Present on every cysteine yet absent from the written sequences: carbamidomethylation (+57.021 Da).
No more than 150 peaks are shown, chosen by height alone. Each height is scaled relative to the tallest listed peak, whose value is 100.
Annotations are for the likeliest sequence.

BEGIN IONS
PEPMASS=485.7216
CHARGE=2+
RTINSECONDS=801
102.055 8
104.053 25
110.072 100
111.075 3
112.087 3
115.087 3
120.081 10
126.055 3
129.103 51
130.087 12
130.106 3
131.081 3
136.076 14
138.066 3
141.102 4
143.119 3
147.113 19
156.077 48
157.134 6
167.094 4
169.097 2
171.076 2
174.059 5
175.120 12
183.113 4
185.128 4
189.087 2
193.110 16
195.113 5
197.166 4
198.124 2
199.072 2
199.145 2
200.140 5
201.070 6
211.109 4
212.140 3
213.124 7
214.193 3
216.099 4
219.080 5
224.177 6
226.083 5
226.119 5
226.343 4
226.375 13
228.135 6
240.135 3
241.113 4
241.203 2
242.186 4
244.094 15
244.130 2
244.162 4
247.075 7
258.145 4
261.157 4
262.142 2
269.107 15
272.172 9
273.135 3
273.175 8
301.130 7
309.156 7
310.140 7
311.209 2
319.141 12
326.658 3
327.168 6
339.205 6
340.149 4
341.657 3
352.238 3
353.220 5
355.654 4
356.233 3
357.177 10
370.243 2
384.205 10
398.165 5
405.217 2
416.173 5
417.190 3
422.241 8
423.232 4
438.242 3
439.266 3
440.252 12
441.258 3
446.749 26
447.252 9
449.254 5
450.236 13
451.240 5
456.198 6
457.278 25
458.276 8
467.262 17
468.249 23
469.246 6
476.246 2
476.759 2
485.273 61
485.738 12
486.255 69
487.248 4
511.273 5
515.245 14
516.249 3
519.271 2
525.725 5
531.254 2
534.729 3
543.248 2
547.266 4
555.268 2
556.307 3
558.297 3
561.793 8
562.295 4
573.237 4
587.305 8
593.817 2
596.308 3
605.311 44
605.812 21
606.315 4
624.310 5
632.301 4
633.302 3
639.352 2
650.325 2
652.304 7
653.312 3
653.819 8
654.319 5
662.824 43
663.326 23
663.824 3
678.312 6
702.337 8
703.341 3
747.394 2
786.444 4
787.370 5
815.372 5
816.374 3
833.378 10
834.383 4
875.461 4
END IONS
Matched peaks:
imm. H: 110.072
y1: 156.077
imm. M: 104.053
b2: 269.107
imm. Y: 136.076
b4: 515.245
y2: 319.141
y6: 833.378
imm. F: 120.081
int(FVH): 384.205
y5: 702.337
b5: 652.304
y2-H2O: 301.130
y3: 456.198
a6: 787.370
b3: 416.173
a5: 624.310
b3-H2O: 398.165
b6: 815.372
a4: 487.248
a2: 241.113
int(FVHY): 547.266
y6 M+1: 834.383
y5 M+1: 703.341
b5++: 326.658
imm. H M+1: 111.075
b4 M+1: 516.249
y6++: 417.190
y1-H2O: 138.066
b5 M+1: 653.312
b6 M+1: 816.374
y4: 555.268
Match: HMFVHYH (99%)
Mods: none
Formula: C46H59N13O9S
Calculated mass: 969.4279 Da
Share of listed intensity explained: 27%
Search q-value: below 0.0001
Precursor neutral mass: 969.429 Da
Order not shown by the fragments: none

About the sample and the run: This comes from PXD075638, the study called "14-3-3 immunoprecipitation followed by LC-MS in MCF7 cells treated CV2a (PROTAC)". Species of origin: Homo sapiens. Recorded for this sample: strain: MCF7; material: cells; extract: pan-14-3-3 immunoprecipitation. The proteins were cleaved with trypsin. Tandem mass spectra were obtained on Orbitrap Exploris 480 by means of HCD fragmentation.